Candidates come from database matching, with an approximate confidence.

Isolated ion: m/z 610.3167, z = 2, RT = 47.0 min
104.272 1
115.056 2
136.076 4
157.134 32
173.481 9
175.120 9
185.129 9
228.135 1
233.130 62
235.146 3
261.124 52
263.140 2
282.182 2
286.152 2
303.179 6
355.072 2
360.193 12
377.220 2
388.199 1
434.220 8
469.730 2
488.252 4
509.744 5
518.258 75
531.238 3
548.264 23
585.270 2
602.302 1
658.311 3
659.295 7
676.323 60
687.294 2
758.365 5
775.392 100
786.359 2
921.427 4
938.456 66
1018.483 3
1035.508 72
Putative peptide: ALPYVQNMQR (very high, 99%)
Modified residues: none; Chemical formula: C53H86N16O15S; Precursor error: +0.8 ppm; Explained intensity: 96%; Bond coverage: 8 of 9; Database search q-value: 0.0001; Source protein: OmpA family protein (DVU_1422, Q72C62); Position in protein: 142-151
Peaks accounted for:
Y immonium: 136.076
a2: 157.134
y1: 175.120
b2: 185.129
internal VQ: 228.135
internal PY-CO: 233.130
internal YV-CO: 235.146
internal PY: 261.124
internal YV: 263.140
b3: 282.182
y2-NH3: 286.152
y2: 303.179
internal PYV: 360.193
y6 2+: 388.199
y3: 434.220
y7 2+: 469.730
internal PYVQ: 488.252
y8-NH3 2+: 509.744
y8 2+: 518.258
y4-NH3: 531.238
y4: 548.264
y5-NH3: 659.295
y5: 676.323
y6-NH3: 758.365
y6: 775.392
y7-NH3: 921.427
y7: 938.456
y8-NH3: 1018.483
y8: 1035.508

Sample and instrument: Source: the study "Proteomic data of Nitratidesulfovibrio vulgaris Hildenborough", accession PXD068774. This sample is of Nitratidesulfovibrio vulgaris str. Hildenborough origin. Digested with trypsin. Mass spectrometer: Orbitrap Fusion. Fragmentation method: HCD.